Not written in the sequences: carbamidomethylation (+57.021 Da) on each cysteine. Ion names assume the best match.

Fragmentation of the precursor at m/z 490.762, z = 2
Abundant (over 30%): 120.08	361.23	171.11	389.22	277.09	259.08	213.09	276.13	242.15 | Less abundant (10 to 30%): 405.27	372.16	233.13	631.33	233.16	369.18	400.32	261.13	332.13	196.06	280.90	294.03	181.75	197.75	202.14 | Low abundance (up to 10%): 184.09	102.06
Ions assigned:
171.11  b2 +IG
242.15  b3 +A
389.22  b4 +F
631.33  b6 +IE
361.23  a4
276.13  internal-GAF
102.06  immonium E
120.08  immonium F
Shortlist:
1. IGAFIEM[+15.9949]LA [95%]
Elemental formula: C45H73N9O13S
Calculated mass: 979.5049 Da
Intensity explained: 54%
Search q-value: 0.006
Source protein: (R)-2-hydroxyglutaryl-CoA dehydratase subunit beta (TPE_0431, S5ZK33)
Residues: 410-418
Observed mass: 979.509 Da
Residues whose order the peaks leave open: I1-G2, I5-E6, M7-A9

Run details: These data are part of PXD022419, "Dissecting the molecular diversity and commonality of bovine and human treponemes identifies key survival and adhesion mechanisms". Conditions of this sample: organism: Treponema pedis; material: cell pellet. Peptides were generated by digestion with trypsin. Mass spectrometer used: Q Exactive.